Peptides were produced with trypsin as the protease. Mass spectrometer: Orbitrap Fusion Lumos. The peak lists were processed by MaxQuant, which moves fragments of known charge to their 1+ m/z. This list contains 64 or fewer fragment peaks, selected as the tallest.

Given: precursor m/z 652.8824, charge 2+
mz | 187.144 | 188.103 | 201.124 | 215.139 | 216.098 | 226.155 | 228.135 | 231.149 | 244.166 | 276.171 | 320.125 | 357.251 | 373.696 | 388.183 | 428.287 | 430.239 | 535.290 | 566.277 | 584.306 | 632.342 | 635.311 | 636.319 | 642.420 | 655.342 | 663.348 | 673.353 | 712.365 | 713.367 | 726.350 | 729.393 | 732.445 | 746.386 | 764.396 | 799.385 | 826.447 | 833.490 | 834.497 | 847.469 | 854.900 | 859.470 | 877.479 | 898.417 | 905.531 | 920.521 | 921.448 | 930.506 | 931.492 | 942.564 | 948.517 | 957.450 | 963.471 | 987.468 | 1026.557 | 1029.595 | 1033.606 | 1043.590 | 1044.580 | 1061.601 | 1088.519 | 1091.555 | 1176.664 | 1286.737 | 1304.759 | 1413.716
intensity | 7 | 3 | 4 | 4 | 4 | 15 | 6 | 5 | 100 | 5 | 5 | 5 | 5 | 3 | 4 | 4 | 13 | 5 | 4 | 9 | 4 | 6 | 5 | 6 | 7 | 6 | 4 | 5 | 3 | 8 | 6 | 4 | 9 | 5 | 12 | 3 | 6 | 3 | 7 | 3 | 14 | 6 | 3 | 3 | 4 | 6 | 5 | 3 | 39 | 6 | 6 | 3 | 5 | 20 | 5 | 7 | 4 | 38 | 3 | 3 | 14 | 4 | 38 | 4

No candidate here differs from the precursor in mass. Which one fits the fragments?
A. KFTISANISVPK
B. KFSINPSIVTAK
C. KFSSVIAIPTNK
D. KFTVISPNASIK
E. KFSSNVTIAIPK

Option E: KFSSNVTIAIPK.

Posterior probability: 0.99
Assigned peaks:
* 187.144 = int. TI-CO
* 201.124 = int. VT
* 215.139 = int. TI
* 226.155 = y2-H2O+
* 244.166 = y2+
* 276.171 = b2+
* 357.251 = y3+
* 373.696 = b7-H2O++
* 388.183 = int. SSNV
* 428.287 = y4+
* 430.239 = b8-H2O++
* 642.420 = y6+
* 663.348 = b6+
* 746.386 = b7-H2O+
* 764.396 = b7+
* 859.470 = b8-H2O+
* 877.479 = b8+
* 920.521 = a9+
* 930.506 = b9-H2O+
* 931.492 = b9-NH3+
* 942.564 = y9+
* 948.517 = b9+
* 1029.595 = y10+
* 1033.606 = a10+
* 1043.590 = b10-H2O+
* 1044.580 = b10-NH3+
* 1061.601 = b10+
* 1176.664 = y11+
* 1304.759 = precursor+